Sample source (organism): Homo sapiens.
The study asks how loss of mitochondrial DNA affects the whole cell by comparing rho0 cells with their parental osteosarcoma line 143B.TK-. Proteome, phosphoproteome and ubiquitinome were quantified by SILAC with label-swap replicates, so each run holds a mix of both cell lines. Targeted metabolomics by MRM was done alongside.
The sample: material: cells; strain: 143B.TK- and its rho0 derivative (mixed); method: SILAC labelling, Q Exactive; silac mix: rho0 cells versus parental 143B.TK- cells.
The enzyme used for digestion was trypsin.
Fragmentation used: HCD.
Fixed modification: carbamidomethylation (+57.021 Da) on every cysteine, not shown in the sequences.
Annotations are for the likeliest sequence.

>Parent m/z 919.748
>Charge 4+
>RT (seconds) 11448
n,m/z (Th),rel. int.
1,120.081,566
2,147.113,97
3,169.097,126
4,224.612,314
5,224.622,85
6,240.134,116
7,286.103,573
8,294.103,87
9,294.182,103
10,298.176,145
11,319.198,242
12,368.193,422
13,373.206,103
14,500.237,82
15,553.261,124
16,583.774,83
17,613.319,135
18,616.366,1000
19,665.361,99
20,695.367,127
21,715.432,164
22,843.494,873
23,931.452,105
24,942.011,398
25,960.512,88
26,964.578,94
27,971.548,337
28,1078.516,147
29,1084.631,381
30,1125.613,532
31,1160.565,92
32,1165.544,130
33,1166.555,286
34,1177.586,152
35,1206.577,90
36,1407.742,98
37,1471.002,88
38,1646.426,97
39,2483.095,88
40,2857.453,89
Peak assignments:
616.366  y6
843.494  y9
286.103  b3-18
1125.613  y23^2+
368.193  int. PAAQ
942.011  y19^2+
1084.631  y11
971.548  y10
319.198  y3
715.432  y7
298.176  int. TPV
613.319  b6
169.097  int. AP
240.134  int. APA
373.206  int. TVTA
1407.742  b15-18
147.113  y1
500.237  b5
Match: DSTPVIANVVSLASAPAAQPTVNSNSVLQGAVPTVTAK with an M+1 precursor
Conf.: probable, 90%
Mods: none | Formula: C159H268N44O55 | Theoretical neutral mass: 3673.9527 Da | Intensity explained: 65% | Bond coverage: 11 of 37 | Source protein: Zinc finger MYM-type protein 4 (ZMYM4, Q5VZL5) | Location: 881-918 | Organism: Homo sapiens | Residues the ladder does not order: D1-V5, A7-A15, P16-Q19, P20-V27, G30-A31, P33-V35, T36-A37